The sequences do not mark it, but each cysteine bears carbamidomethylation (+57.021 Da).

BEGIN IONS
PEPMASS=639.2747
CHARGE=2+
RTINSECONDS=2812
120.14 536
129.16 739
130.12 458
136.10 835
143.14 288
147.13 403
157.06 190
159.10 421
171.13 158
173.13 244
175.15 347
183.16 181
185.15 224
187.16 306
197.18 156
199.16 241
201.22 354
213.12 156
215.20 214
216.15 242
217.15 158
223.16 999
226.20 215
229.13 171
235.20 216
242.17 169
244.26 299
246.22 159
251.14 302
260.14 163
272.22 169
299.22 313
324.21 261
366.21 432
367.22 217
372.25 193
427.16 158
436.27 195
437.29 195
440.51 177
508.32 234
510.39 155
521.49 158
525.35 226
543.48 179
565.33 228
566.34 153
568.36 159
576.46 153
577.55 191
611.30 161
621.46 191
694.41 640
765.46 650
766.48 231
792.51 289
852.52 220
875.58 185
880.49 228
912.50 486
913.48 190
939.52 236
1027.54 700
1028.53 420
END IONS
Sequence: SYDFAEEFNR
How sure: 99%
Elemental formula: C57H76N14O20
Calculated mass: 1276.5360 Da
Error: -0.9 ppm
Backbone bonds with an ion: 7 of 9
Fragment ions: 120.14 is immonium F, 136.10 is immonium Y, 175.15 is y1+, 223.16 is a2+, 251.14 is b2+, 272.22 is y2-NH3+, 366.21 is b3+, 436.27 is y3+, 565.33 is y4+, 694.41 is y5+, 765.46 is y6+, 766.48 is y6+ M+1, 912.50 is y7+, 913.48 is y7+ M+1, 1027.54 is y8+, 1028.53 is y8+ M+1

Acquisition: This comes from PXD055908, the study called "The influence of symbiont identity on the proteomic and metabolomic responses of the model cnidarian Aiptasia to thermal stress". Taxonomy: Exaiptasia diaphana. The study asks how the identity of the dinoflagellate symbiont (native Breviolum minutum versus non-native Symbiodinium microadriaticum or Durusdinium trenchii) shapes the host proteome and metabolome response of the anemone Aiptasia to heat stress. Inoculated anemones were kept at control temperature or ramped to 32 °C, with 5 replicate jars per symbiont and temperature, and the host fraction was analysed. Sample conditions: material: host tissue fraction (symbionts removed). The proteins were cleaved with trypsin. MS instrument: Orbitrap Fusion Lumos | fragmentation: HCD. Expect fragment mass errors of up to 0.5 m/z.